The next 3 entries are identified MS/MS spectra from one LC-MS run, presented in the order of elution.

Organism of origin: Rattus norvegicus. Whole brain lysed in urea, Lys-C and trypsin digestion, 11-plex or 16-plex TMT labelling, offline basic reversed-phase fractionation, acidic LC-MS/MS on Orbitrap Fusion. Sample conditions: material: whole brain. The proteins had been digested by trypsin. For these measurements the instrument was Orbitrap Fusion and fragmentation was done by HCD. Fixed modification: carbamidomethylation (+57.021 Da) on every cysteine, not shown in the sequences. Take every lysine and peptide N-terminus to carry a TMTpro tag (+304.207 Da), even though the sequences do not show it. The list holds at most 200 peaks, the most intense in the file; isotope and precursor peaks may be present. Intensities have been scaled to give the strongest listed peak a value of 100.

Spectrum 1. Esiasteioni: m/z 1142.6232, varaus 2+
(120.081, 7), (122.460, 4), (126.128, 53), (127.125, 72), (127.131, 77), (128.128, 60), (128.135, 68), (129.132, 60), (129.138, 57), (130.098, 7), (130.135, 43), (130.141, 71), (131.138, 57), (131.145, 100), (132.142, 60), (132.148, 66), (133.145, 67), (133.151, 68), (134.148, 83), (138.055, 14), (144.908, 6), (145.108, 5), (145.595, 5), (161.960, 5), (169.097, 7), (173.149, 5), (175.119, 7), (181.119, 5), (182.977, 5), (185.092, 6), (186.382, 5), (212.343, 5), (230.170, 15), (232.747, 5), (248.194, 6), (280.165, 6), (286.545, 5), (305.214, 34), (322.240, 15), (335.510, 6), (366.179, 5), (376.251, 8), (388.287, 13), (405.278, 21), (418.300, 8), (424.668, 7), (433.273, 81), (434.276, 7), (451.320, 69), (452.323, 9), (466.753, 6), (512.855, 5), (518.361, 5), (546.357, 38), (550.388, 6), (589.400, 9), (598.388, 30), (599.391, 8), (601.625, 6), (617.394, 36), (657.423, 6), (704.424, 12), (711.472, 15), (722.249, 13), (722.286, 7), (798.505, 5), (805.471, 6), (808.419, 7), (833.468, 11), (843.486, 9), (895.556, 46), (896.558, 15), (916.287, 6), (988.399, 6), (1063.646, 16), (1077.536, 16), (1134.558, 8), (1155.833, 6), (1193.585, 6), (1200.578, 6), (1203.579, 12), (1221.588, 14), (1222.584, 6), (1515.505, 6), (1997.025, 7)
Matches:
1) QLASEEDGSPAPSLFK, 99%
Explained peaks: {"131.15": "tag reporter", "134.15": "tag reporter", "433.27": "b1", "127.13": "tag reporter", "127.13": "tag reporter", "130.14": "tag reporter", "451.32": "y1", "128.14": "tag reporter", "133.15": "tag reporter", "133.15": "tag reporter", "132.15": "tag reporter", "132.14": "tag reporter", "128.13": "tag reporter", "129.13": "tag reporter", "131.14": "tag reporter", "129.14": "tag reporter", "126.13": "tag reporter", "895.56": "y5", "130.14": "tag reporter", "546.36": "b2", "617.39": "b3", "305.21": "cleaved tag", "598.39": "y2", "405.28": "a1", "1063.65": "y7", "1077.54": "b7", "896.56": "y5 isotope", "711.47": "y3", "1221.59": "b9", "704.42": "b4", "1203.58": "b9-H2O", "833.47": "b5", "452.32": "y1 isotope", "589.40": "a3", "599.39": "y2 isotope", "1134.56": "b8", "434.28": "b1 isotope", "169.10": "int. PA", "120.08": "immonium F", "805.47": "a5", "1222.58": "b9 isotope", "185.09": "int. SP", "798.51": "y4", "518.36": "a2"}

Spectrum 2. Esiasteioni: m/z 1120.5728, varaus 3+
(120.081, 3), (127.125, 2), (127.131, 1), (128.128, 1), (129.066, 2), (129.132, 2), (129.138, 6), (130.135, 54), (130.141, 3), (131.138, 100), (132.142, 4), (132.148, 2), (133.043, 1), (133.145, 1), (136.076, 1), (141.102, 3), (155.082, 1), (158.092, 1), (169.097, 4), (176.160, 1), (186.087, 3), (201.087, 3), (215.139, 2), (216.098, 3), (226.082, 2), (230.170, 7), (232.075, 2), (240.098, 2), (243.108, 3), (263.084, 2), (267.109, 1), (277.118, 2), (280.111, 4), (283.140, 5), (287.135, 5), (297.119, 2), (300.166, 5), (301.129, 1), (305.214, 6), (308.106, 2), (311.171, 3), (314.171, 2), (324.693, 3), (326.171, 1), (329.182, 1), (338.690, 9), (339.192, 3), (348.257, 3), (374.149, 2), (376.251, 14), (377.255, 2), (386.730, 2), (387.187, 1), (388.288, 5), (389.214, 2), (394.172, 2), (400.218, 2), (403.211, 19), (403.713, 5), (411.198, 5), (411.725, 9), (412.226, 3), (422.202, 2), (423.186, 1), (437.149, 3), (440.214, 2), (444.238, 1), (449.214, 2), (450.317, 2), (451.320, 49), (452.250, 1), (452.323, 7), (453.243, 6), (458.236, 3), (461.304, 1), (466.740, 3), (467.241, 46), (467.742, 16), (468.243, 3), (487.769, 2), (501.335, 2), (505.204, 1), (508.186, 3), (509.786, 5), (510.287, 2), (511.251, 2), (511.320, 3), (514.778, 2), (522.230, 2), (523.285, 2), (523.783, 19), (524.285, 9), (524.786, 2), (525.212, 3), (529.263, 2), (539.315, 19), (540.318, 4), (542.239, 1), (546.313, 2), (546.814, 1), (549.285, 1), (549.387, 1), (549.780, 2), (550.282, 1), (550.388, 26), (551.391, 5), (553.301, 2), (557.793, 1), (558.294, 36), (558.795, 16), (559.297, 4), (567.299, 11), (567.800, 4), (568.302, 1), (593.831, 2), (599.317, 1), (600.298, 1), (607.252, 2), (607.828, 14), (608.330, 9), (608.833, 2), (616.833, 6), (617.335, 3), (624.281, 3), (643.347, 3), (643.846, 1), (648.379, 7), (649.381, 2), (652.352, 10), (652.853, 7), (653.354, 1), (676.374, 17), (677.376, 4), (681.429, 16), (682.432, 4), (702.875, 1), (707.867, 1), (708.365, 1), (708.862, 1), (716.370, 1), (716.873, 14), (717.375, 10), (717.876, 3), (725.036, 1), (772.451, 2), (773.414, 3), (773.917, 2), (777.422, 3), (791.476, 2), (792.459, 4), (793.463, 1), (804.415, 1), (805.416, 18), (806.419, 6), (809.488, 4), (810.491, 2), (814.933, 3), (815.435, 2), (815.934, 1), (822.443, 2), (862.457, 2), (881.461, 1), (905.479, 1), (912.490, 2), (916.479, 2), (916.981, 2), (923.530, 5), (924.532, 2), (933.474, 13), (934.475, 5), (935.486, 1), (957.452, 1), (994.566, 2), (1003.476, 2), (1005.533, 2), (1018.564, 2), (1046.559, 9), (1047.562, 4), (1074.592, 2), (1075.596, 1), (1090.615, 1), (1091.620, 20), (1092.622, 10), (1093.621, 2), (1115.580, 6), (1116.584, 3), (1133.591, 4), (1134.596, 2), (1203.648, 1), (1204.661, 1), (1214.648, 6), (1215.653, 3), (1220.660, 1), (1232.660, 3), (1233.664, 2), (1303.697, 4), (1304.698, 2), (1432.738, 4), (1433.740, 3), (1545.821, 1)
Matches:
1) AYHEQLSVAEITNACFEPANQMVK at M+1, 90%
Explained peaks: {"131.14": "tag reporter", "130.14": "tag reporter", "451.32": "y1", "467.24": "b5²⁺", "558.29": "b7-H2O²⁺", "550.39": "y2", "1091.62": "y7", "539.32": "b2", "523.78": "b6²⁺", "403.21": "b4²⁺", "805.42": "b4", "676.37": "b3", "558.80": "b7-H2O²⁺ isotope", "681.43": "y3", "467.74": "b5²⁺ isotope", "376.25": "b1", "607.83": "b8-H2O²⁺", "716.87": "b10²⁺", "933.47": "b5", "567.30": "b7²⁺", "652.35": "b9²⁺", "717.38": "b10²⁺ isotope", "1092.62": "y7 isotope", "338.69": "b3²⁺", "524.29": "b6²⁺ isotope", "608.33": "b8-H2O²⁺ isotope", "1046.56": "b6", "452.32": "y1 isotope", "648.38": "a3", "652.85": "b9²⁺ isotope", "129.14": "tag reporter", "1115.58": "b7-H2O", "305.21": "cleaved tag", "616.83": "b8²⁺", "1214.65": "b8-H2O", "806.42": "b4 isotope", "403.71": "b4²⁺ isotope", "411.20": "int. PANQ", "934.48": "b5 isotope", "283.14": "int. PAN", "551.39": "y2 isotope", "287.14": "int. TNA", "923.53": "y5", "280.11": "int. CF-CO", "567.80": "b7²⁺ isotope", "540.32": "b2 isotope", "132.14": "tag reporter", "677.38": "b3 isotope", "682.43": "y3 isotope", "1133.59": "b7", "809.49": "y4", "1432.74": "b10", "792.46": "y4-NH3", "169.10": "int. PA", "559.30": "b7-H2O²⁺ 2nd isotope", "1047.56": "b6 isotope", "1303.70": "b9", "216.10": "int. TN", "120.08": "immonium F", "1116.58": "b7-H2O isotope", "508.19": "int. ACFE", "468.24": "b5²⁺ 2nd isotope", "348.26": "a1", "1433.74": "b10 isotope", "186.09": "int. NA", "511.32": "a2", "141.10": "int. PA-CO", "243.11": "int. NQ", "130.14": "tag reporter", "201.09": "int. AE", "1232.66": "b8", "777.42": "a4", "773.41": "b11²⁺", "437.15": "int. CFE", "339.19": "b3²⁺ isotope", "458.24": "b5-H2O²⁺", "717.88": "b10²⁺ 2nd isotope", "1215.65": "b8-H2O isotope", "814.93": "b12-H2O²⁺", "643.35": "b9-H2O²⁺", "617.34": "b8²⁺ isotope", "311.17": "int. QLS-H2O", "1074.59": "y7-NH3", "546.31": "y7²⁺", "129.13": "tag reporter", "277.12": "int. FE", "1304.70": "b9 isotope", "514.78": "b6-H2O²⁺", "1093.62": "y7 2nd isotope", "374.15": "int. NQM", "916.98": "b14²⁺ isotope", "1134.60": "b7 isotope", "994.57": "y6", "608.83": "b8-H2O²⁺ 2nd isotope", "308.11": "int. CF", "791.48": "y4-H2O", "400.22": "int. ITNA", "524.79": "b6²⁺ 2nd isotope", "649.38": "a3 isotope", "815.44": "b12-H2O²⁺ isotope", "810.49": "y4 isotope", "916.48": "b14²⁺", "773.92": "b11²⁺ isotope", "1233.66": "b8 isotope", "924.53": "y5 isotope", "1018.56": "a6", "132.15": "tag reporter", "314.17": "int. AEI", "127.13": "tag reporter", "215.14": "int. IT", "377.26": "b1 isotope", "232.08": "int. AC", "793.46": "y4-NH3 isotope", "1545.82": "b11", "905.48": "a5", "133.04": "immonium C(cam)", "707.87": "b10-H2O²⁺", "127.13": "tag reporter", "301.13": "int. YH", "128.13": "tag reporter", "387.19": "int. SVAE", "708.37": "b10-H2O²⁺ isotope", "546.81": "y7²⁺ isotope", "267.11": "int. HE", "643.85": "b9-H2O²⁺ isotope", "133.15": "tag reporter", "136.08": "immonium Y", "1204.66": "a8", "653.35": "b9²⁺ 2nd isotope", "935.49": "b5 2nd isotope", "1075.60": "y7-NH3 isotope", "542.24": "int. PANQM", "568.30": "b7²⁺ 2nd isotope", "1220.66": "y8", "708.86": "b10-H2O²⁺ 2nd isotope", "158.09": "int. NA-CO", "815.93": "b12-H2O²⁺ 2nd isotope", "329.18": "int. QLS"}

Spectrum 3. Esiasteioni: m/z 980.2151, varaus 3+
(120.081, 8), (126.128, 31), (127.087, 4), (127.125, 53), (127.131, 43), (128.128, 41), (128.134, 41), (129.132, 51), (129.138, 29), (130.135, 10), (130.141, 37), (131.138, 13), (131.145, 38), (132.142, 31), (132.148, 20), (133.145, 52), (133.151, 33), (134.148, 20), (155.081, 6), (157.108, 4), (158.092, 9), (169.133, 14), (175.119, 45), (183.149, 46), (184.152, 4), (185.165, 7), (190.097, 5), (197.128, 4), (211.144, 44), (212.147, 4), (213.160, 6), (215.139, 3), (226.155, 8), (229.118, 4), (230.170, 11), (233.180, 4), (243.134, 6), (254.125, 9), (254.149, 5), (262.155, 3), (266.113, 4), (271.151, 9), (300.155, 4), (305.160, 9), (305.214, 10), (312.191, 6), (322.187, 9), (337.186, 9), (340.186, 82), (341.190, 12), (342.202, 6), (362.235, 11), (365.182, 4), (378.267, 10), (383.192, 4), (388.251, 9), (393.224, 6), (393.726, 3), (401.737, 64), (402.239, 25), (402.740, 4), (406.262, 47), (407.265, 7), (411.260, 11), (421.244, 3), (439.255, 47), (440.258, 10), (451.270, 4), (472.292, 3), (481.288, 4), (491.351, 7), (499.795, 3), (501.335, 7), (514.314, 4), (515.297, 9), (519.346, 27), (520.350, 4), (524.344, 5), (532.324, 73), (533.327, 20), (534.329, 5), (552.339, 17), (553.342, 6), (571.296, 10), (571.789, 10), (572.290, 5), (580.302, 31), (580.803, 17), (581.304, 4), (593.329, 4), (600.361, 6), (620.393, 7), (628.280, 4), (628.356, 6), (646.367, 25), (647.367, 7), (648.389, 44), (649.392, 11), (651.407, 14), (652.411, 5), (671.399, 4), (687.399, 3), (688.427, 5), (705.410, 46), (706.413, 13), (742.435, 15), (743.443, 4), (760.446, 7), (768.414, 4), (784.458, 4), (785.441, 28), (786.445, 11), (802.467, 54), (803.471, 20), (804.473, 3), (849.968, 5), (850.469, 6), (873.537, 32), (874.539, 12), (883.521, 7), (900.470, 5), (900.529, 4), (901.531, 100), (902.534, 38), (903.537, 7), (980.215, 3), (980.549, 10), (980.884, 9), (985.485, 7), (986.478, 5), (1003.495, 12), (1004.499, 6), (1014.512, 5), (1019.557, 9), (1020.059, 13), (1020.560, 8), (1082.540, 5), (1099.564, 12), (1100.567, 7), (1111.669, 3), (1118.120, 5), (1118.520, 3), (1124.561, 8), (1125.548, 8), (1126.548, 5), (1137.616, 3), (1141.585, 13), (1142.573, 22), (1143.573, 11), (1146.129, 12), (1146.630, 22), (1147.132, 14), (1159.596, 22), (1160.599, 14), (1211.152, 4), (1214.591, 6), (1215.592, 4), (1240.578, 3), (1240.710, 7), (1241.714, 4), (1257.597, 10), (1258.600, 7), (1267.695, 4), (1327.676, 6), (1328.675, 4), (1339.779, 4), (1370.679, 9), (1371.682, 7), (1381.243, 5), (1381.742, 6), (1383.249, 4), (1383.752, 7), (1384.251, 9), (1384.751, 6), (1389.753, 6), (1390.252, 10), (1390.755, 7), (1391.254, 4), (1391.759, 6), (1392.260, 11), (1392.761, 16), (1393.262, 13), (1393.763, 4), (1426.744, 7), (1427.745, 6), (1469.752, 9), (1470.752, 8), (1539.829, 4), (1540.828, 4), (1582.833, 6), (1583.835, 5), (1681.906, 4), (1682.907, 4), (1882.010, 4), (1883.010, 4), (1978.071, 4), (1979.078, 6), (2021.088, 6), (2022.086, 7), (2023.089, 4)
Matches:
1) TLEGPVPLEVIVIDQNDNRPIFR, 99%
Explained peaks: {"901.53": "b6", "340.19": "int. PLE", "532.32": "y4", "401.74": "y6²⁺", "802.47": "b5", "127.13": "tag reporter", "133.15": "tag reporter", "129.13": "tag reporter", "406.26": "b1", "439.26": "int. VPLE", "183.15": "int. PL-CO", "705.41": "b4", "175.12": "y1", "648.39": "b3", "211.14": "int. PL", "127.13": "tag reporter", "128.13": "tag reporter", "128.13": "tag reporter", "131.15": "tag reporter", "902.53": "b6 isotope", "130.14": "tag reporter", "133.15": "tag reporter", "873.54": "a6", "580.30": "y9²⁺", "132.14": "tag reporter", "126.13": "tag reporter", "129.14": "tag reporter", "785.44": "y6-NH3", "519.35": "b2", "402.24": "y6²⁺ isotope", "1142.57": "y9-NH3", "1146.63": "y20²⁺ isotope", "1159.60": "y9", "132.15": "tag reporter", "533.33": "y4 isotope", "134.15": "tag reporter", "803.47": "b5 isotope", "580.80": "y9²⁺ isotope", "552.34": "int. PLEVI", "1160.60": "y9 isotope", "651.41": "int. PLEVIV", "169.13": "int. PV-CO", "1147.13": "y20²⁺ 2nd isotope", "706.41": "b4 isotope", "131.14": "tag reporter", "1020.06": "y17²⁺ isotope", "1141.59": "y9-H2O", "874.54": "a6 isotope", "1146.13": "y20²⁺", "341.19": "int. PLE isotope", "1143.57": "y9-NH3 isotope", "649.39": "b3 isotope", "786.45": "y6-NH3 isotope", "130.14": "tag reporter", "305.21": "cleaved tag", "378.27": "a1", "980.55": "p³⁺ isotope", "1257.60": "y10-NH3", "440.26": "int. VPLE isotope", "571.30": "y9-H2O²⁺", "571.79": "y9-NH3²⁺", "980.88": "p³⁺ 2nd isotope", "1370.68": "y11-NH3", "305.16": "y2-NH3", "158.09": "y1-NH3", "515.30": "y4-NH3", "1469.75": "y12-NH3", "322.19": "y2", "1019.56": "y17²⁺", "271.15": "int. NR", "1470.75": "y12-NH3 isotope", "1020.56": "y17²⁺ 2nd isotope", "120.08": "immonium F", "1240.71": "b9", "883.52": "b6-H2O", "620.39": "a3", "1371.68": "y11-NH3 isotope", "2022.09": "y17-NH3 isotope", "1258.60": "y10-NH3 isotope", "501.34": "b2-H2O", "491.35": "a2", "407.27": "int. PVPL", "903.54": "b6 2nd isotope", "185.17": "int. VI-CO", "2021.09": "y17-NH3", "243.13": "int. LE", "393.22": "y6-NH3²⁺", "155.08": "int. GP", "1582.83": "y13-NH3", "213.16": "int. VI", "342.20": "int. LEV", "553.34": "int. PLEVI isotope", "850.47": "y14²⁺ isotope", "1583.84": "y13-NH3 isotope", "572.29": "y9-NH3²⁺ isotope", "849.97": "y14²⁺", "688.43": "y5", "1014.51": "y8-NH3", "652.41": "int. PLEVIV isotope", "254.15": "int. GPV", "900.47": "y7-NH3", "534.33": "y4 2nd isotope", "581.30": "y9²⁺ 2nd isotope", "1339.78": "b10", "481.29": "int. NRPI", "184.15": "int. PL-CO isotope", "1241.71": "b9 isotope", "514.31": "y4-H2O", "383.19": "int. EGPV", "784.46": "b5-H2O", "212.15": "int. PL isotope", "520.35": "b2 isotope", "127.09": "int. GP-CO", "1682.91": "y14-NH3 isotope", "1681.91": "y14-NH3", "229.12": "int. EV", "671.40": "y5-NH3", "402.74": "y6²⁺ 2nd isotope", "300.16": "int. LEG", "2023.09": "y17-NH3 2nd isotope", "157.11": "y1-H2O", "197.13": "int. PV", "980.22": "p³⁺", "1137.62": "y20-NH3²⁺", "393.73": "y6-NH3²⁺ isotope", "215.14": "int. LE-CO", "804.47": "b5 2nd isotope", "1111.67": "b8", "687.40": "b4-H2O"}